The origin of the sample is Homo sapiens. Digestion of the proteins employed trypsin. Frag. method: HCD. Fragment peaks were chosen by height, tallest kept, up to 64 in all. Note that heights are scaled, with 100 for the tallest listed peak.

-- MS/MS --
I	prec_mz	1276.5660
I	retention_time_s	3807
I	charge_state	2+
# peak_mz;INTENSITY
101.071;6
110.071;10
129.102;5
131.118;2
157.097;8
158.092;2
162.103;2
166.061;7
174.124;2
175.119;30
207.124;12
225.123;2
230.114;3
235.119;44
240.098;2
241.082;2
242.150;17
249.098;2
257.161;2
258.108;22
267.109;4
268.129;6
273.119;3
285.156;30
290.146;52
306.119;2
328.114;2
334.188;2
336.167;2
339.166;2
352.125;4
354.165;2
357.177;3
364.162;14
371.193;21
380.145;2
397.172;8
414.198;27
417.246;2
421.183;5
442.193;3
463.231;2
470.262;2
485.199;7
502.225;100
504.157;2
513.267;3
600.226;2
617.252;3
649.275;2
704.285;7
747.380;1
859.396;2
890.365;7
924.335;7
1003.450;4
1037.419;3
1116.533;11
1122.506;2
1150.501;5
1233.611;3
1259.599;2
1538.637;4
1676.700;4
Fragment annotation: 175.119 y1, 290.146 y2, 502.225 y4, 617.252 y5, 704.285 y6, 890.365 y7, 1003.450 y8, 1116.533 y9, 1676.700 y14, 157.097 b1, 285.156 b2, 414.198 b3, 513.267 b4, 747.380 b6, 158.092 y1-NH3, 273.119 y2-NH3, 485.199 y4-NH3, 600.226 y5-NH3, 268.129 b2-NH3, 397.172 b3-NH3, 859.396 b7-NH3, 129.102 a1, 257.161 a2, 207.124 internal-PH-CO, 230.114 internal-QE-CO, 235.119 internal-PH, 240.098 internal-QE-H2O, 249.098 internal-HE-H2O, 258.108 internal-QE, 267.109 internal-HE, 328.114 internal-DPD, 334.188 internal-VPH, 339.166 internal-QEV-H2O, 357.177 internal-QEV, 364.162 internal-PHE, 421.183 internal-PHEG, 463.231 internal-EVPH, 504.157 internal-PMC(cam)D, 649.275 internal-PHEGPM, 101.071 Q immonium, 110.071 H immonium
Shortlist: {"(carb)-LQEVPHEGPMC(cam)DLLWSDPDDR": "very strong, 99%"}
Theoretical neutral mass: 2551.1108 Da | Error: +2.6 ppm | Backbone bonds with an ion: 14 of 20 | Neutral mass: 2551.117 Da